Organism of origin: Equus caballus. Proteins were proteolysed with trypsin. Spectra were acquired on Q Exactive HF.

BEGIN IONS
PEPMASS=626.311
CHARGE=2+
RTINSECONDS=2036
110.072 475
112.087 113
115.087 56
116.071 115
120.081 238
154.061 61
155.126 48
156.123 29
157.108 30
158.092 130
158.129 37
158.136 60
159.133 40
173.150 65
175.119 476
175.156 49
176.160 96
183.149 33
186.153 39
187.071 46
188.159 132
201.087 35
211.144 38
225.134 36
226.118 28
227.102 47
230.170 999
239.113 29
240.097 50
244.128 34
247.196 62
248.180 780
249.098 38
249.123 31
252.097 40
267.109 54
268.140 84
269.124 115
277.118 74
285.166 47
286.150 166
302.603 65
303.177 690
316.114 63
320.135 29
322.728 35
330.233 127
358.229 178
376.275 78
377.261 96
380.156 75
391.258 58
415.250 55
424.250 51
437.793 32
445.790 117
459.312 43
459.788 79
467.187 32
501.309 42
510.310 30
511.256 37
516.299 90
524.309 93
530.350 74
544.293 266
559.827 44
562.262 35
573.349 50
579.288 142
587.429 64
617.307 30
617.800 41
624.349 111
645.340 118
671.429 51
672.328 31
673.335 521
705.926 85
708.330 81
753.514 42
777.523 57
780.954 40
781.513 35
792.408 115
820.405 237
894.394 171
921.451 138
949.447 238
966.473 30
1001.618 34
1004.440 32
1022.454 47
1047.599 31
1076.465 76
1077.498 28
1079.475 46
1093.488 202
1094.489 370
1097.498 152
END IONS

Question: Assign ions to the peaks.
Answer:
  112.087 immonium R-NH3
  120.081 immonium F
  157.108 y(1)-H2O
  158.092 y(1)-NH3
  175.119 y(1)
  230.170 cleaved tag
  285.166 y(2)-H2O
  286.150 y(2)-NH3
  303.177 y(2)
  316.114 internal-GEE
  330.233 a(1)
  358.229 b(1)
  415.250 b(2)
  516.299 a(3)
  544.293 b(3)
  562.262 y(4)-NH3
  579.288 y(4)
  617.307 precursor-H2O++
  617.800 precursor-NH3++
  645.340 a(4)
  673.335 b(4)
  708.330 y(5)
  792.408 a(5)
  820.405 b(5)
  894.394 y(7)
  921.451 a(6)
  949.447 b(6)
  1077.498 b(7)

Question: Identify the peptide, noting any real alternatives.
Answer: (tmt)-QGEEFEQR
Confidence: confident, 99%